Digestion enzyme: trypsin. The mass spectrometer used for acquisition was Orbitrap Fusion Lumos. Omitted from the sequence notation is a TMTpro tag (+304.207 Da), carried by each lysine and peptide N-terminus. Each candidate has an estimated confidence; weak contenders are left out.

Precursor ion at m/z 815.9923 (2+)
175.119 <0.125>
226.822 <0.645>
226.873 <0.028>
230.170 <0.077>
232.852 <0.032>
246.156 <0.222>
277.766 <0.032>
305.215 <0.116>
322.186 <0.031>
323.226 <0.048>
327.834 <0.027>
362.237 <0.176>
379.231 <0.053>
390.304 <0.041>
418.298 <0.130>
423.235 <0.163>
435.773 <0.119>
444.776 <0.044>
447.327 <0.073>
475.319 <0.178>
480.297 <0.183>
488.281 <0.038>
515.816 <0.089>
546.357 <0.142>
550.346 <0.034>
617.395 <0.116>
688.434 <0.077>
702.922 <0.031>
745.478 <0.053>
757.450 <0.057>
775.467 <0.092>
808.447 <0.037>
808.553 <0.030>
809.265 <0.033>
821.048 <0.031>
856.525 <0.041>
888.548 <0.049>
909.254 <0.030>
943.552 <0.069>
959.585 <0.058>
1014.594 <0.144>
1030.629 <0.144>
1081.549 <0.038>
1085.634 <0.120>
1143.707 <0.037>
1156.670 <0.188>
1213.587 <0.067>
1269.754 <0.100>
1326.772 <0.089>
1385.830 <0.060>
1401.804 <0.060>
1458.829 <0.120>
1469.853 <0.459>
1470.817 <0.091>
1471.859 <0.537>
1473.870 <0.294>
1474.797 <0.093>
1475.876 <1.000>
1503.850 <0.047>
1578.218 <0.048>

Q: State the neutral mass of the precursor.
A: 1629.970 Da, which is the difference m/z − 1.00728 multiplied by 2.

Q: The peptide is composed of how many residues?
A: Residue count: 14.

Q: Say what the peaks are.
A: y2 (246.156); y12 (1156.670); b2 (475.319); b1 (362.237); b9 (1030.629); y10 (1014.594); b3 (546.357); y1 (175.119); y11 (1085.634); b4 (617.395); whole tag (305.215); y13 (1269.754); b6 (775.467); b5 (688.434); a2 (447.327); y9 (943.552); b12 (1385.830); b8 (959.585); b6-H2O (757.450); b7 (888.548); y8 (856.525); y4 (488.281); b10 (1143.707)

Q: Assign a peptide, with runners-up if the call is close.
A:
* GIAAASLAAILEAR | 0.99

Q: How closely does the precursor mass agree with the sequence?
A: That is an error of -2.3 ppm, since the calculated m/z is 815.9942.

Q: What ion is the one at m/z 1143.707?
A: Ion b10 is the peak at m/z 1143.707: the first 10 residues (GIAAASLAAI), charge 1+.

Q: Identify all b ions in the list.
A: b1, b2, b3, b4, b5, b6, b7, b8, b9, b10 and b12.